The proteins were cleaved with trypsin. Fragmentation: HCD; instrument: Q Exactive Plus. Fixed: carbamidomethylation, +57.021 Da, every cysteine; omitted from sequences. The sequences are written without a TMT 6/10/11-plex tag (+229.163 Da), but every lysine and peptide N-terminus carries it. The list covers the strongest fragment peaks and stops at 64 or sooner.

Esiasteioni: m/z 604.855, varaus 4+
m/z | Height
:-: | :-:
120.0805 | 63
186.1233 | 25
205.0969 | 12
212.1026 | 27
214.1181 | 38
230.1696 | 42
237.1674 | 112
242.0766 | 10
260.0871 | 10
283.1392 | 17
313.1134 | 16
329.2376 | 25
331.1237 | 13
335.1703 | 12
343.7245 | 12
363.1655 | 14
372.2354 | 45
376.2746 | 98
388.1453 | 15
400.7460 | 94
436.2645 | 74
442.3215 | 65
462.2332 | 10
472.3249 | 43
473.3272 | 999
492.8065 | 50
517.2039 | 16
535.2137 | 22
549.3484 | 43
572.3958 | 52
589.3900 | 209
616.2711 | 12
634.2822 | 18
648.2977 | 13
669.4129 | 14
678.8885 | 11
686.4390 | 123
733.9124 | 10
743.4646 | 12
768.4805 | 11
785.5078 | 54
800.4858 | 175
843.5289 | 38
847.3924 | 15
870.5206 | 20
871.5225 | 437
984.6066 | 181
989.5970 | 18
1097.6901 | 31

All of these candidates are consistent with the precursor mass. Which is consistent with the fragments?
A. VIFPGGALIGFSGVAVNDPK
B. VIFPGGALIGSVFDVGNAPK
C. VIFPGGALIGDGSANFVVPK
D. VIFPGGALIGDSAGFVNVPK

D, sequence VIFPGGALIGDSAGFVNVPK. Counting the matched b and y ions gives 12 for A, 12 for B, 13 for C and 16 for D.

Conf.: 99%
Fragment annotation:
- 120.08: Imm-F
- 186.12: int(VN-CO)
- 205.10: int(GF)
- 212.10: int(PGG)
- 214.12: int(VN)
- 230.17: cleaved tag
- 237.17: y2++
- 242.08: int(GDS-H2O)
- 260.09: int(GDS)
- 283.14: int(PGGA)
- 329.24: b1
- 331.12: int(GDSA)
- 343.72: y4++
- 363.17: int(SAGF)
- 376.27: y1
- 442.32: b2
- 473.33: y2
- 572.40: y3
- 589.39: b3
- 669.41: y4-NH3
- 686.44: b4
- 743.46: b5
- 768.48: y5-NH3
- 785.51: y5
- 800.49: b6
- 843.53: a7
- 871.52: b7
- 984.61: b8
- 989.60: y7
- 1097.69: b9